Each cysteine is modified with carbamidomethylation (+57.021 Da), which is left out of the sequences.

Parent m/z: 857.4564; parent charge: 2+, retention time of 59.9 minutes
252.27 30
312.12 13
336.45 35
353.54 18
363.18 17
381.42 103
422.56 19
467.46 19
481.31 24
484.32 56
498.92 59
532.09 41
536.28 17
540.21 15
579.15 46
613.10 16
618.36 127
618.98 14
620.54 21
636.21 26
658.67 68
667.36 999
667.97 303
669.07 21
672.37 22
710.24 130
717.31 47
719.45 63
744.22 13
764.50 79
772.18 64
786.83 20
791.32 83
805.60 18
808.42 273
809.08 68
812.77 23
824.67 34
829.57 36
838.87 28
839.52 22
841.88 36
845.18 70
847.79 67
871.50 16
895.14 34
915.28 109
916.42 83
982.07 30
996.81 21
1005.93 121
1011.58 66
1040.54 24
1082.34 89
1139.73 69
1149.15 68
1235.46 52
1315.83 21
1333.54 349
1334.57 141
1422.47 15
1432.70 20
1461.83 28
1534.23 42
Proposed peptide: APLVPPGS(ph)PVVNALFR
Confidence in the match: secure
Not ruled out: n/a
Modifications: phosphorylation on S8; Share of listed intensity explained: 50%; Bonds covered: 5 of 15; From protein: Inositol-3-phosphate synthase 1 (Isyna1, Q9JHU9); Location: 466-481; Protein's organism: Mus musculus; Neutral mass: 1712.898 Da; Order taken from the database: A1-V4, P5-G7, P9-V10, N12-R16
Peak annotations: 620.54 = y5; 719.45 = y6; 915.28 = y8; 1082.34 = y9; 1333.54 = y12; 667.36 = y12(2+); 381.42 = b4; 1235.46 = y12-H3PO4; 618.36 = y12-H3PO4(2+); 363.18 = b4-H2O; 808.42 = p-H3PO4(2+); 1334.57 = y12+i

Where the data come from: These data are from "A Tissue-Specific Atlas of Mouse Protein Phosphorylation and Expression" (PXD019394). Species sampled: Mus musculus. Sample conditions: run type: fraction series; material: testis; extract: phosphopeptides, SCX-IMAC enrichment; fraction: 4. The protease here was trypsin. The mass spectrometer used was LTQ Orbitrap, with CID as the fragmentation method. Fragment m/z values are accurate only to about 0.5.